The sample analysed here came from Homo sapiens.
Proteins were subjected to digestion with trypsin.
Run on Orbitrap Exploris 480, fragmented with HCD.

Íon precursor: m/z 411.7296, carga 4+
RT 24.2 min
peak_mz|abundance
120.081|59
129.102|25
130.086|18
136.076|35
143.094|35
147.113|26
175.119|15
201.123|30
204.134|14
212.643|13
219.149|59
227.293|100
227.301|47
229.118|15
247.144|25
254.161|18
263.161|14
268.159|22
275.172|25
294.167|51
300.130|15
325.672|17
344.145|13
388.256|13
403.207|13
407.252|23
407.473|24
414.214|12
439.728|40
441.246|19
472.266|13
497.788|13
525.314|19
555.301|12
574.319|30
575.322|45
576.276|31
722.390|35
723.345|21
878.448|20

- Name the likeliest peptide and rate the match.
  RHIQN(+0.98)IDIQHLAGK
ID confidence: 0.99
Competing matches: none found

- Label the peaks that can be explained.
  y1-H2O (129.102); y1-NH3 (130.086); y1 (147.113); y2 (204.134); y5++ (263.161); b4++ (268.159); y3 (275.172); b2 (294.167); b5++ (325.672); int. N(+0.98)ID (344.145); y4 (388.256); b3 (407.252); prec-NH3++++ (407.473); b7++ (439.728); y8++ (441.246); y9++ (497.788); y5 (525.314); y10++ (555.301); b7 (878.448)

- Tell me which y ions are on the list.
  y1, y2, y3, y4, y5, y8, y9 and y10.

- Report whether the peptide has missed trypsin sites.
  1 left uncut: after R1.